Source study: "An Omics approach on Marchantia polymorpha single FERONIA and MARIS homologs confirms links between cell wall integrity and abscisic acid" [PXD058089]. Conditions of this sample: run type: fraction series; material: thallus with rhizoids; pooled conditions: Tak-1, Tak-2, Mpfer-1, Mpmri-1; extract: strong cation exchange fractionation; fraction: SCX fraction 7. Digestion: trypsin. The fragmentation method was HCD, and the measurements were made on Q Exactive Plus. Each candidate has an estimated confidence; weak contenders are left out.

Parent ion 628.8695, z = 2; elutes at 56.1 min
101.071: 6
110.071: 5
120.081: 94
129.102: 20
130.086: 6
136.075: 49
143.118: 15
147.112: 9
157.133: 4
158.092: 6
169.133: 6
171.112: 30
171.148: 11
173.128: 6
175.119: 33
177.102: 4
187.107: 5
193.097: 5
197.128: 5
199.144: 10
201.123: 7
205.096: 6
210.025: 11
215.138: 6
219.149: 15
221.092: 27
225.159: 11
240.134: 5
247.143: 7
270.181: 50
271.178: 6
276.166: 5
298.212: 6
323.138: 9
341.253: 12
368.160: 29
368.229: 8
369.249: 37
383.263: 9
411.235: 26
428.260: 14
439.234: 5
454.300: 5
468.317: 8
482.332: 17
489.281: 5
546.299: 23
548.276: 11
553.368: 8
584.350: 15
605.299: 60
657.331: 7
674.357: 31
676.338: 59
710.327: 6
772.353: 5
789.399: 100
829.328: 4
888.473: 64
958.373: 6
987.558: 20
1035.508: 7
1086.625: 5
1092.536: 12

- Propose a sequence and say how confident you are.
  VAVVVLAGGQSTR 99%

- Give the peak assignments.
  101.071 is immonium Q, 143.118 is a2, 158.092 is y1-NH3, 171.112 is b2, 175.119 is y1, 270.181 is b3, 276.166 is y2, 298.212 is internal VVV, 341.253 is a4, 369.249 is b4, 383.263 is internal VVLA, 468.317 is b5, 548.276 is y5, 605.299 is y6, 676.338 is y7, 987.558 is y10, 1086.625 is y11
Likely also present: YGFVDQGSNLR, charge 2, m/z 628.31; its peaks: 221.092 is b2, 368.160 is b3, 489.281 is y4, 546.299 is y5, 674.357 is y6, 1092.536 is y10